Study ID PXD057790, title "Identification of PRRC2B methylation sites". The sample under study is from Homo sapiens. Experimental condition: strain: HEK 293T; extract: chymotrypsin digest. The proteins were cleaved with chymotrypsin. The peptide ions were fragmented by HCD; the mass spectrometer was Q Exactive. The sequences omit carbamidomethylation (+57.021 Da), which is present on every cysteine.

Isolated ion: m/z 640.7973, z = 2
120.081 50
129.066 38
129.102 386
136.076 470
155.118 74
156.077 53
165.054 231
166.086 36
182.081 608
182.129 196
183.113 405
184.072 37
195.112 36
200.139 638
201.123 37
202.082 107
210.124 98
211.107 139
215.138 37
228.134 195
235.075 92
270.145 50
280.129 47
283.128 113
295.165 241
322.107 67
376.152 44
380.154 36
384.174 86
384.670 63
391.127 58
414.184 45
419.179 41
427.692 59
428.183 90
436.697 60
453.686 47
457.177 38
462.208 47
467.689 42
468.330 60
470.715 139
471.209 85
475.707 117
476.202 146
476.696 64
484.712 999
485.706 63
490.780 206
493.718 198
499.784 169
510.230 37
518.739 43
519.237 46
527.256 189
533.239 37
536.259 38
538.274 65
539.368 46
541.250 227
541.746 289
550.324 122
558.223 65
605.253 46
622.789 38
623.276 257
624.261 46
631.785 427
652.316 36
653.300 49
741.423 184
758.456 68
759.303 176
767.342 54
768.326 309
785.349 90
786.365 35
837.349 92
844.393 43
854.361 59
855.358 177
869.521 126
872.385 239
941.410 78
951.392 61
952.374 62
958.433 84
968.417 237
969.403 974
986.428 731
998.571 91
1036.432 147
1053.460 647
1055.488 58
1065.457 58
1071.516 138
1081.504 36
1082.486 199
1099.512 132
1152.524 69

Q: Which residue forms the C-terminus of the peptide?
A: Y = tyrosine.

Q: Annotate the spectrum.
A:
136.076 → Imm-Y
182.081 → y1
184.072 → internal-SN-H2O
200.139 → a2
202.082 → internal-SN
210.124 → b2-H2O
211.107 → b2-NH3
228.134 → b2
295.165 → y2
384.174 → b7-H2O²⁺
384.670 → b7-NH3²⁺
427.692 → b8-H2O²⁺
428.183 → b8-NH3²⁺
436.697 → b8²⁺
484.712 → b9-H2O²⁺
493.718 → b9²⁺
538.274 → b5-NH3
541.250 → b10-H2O²⁺
541.746 → b10-NH3²⁺
631.785 → p-H2O²⁺
652.316 → b6-H2O
653.300 → b6-NH3
767.342 → b7-H2O
768.326 → b7-NH3
785.349 → b7
844.393 → a8
855.358 → b8-NH3
872.385 → b8
958.433 → a9
968.417 → b9-H2O
969.403 → b9-NH3
986.428 → b9
1036.432 → y9-NH3
1053.460 → y9
1071.516 → a10
1081.504 → b10-H2O
1082.486 → b10-NH3
1099.512 → b10
1152.524 → y10

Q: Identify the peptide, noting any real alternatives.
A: QVGNRDDSNLY
How sure: 99%